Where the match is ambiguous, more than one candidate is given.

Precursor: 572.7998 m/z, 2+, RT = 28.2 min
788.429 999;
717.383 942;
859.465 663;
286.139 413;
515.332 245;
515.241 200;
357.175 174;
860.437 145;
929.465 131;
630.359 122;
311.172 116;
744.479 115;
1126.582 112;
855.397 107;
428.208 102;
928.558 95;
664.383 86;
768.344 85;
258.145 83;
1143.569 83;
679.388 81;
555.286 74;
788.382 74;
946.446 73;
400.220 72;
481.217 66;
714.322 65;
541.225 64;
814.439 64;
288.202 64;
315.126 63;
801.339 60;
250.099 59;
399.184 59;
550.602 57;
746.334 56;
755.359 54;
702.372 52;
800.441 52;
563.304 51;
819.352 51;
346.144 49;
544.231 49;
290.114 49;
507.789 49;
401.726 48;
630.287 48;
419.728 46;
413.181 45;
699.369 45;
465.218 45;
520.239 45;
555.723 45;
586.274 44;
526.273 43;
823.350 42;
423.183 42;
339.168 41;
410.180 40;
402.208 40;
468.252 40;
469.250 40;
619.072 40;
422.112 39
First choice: DGLAASDIQVR [99%]
Modified residues: none
Calculated monoisotopic mass: 1143.5884 Da
Precursor mass error: -2.9 ppm
Cleavages seen: 5 of 10
Taxon: Caulobacter vibrioides
Precursor neutral mass: 1143.585 Da
Ions assigned:
788.429 999 <y_7>;
717.383 942 <y_6>;
859.465 663 <y_8>;
286.139 413 <b_3>;
515.332 245 <y_4>;
515.241 200 <b_6>;
357.175 174 <b_4>;
860.437 145 <none>;
929.465 131 <none>;
630.359 122 <y_5>;
311.172 116 <none>;
744.479 115 <none>;
1126.582 112 <none>;
855.397 107 <none>;
428.208 102 <b_5>;
928.558 95 <none>;
664.383 86 <none>;
768.344 85 <none>;
258.145 83 <a_3>;
1143.569 83 <none>;
679.388 81 <none>;
555.286 74 <none>;
788.382 74 <none>;
946.446 73 <none>;
400.220 72 <a_5>;
481.217 66 <none>;
714.322 65 <none>;
541.225 64 <none>;
814.439 64 <none>;
288.202 64 <none>;
315.126 63 <none>;
801.339 60 <none>;
250.099 59 <none>;
399.184 59 <none>;
550.602 57 <none>;
746.334 56 <none>;
755.359 54 <none>;
702.372 52 <none>;
800.441 52 <none>;
563.304 51 <none>;
819.352 51 <none>;
346.144 49 <none>;
544.231 49 <none>;
290.114 49 <none>;
507.789 49 <none>;
401.726 48 <none>;
630.287 48 <none>;
419.728 46 <none>;
413.181 45 <none>;
699.369 45 <y_6-H2O>;
465.218 45 <none>;
520.239 45 <none>;
555.723 45 <none>;
586.274 44 <none>;
526.273 43 <none>;
823.350 42 <none>;
423.183 42 <none>;
339.168 41 <b_4-H2O>;
410.180 40 <none>;
402.208 40 <none>;
468.252 40 <none>;
469.250 40 <none>;
619.072 40 <none>;
422.112 39 <none>

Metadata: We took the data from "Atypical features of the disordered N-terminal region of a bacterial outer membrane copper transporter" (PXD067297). The sample is from Caulobacter vibrioides NA1000. The sample: strain: NA1000; medium: PYE. Peptides were produced with trypsin as the protease. These spectra were measured on timsTOF Pro.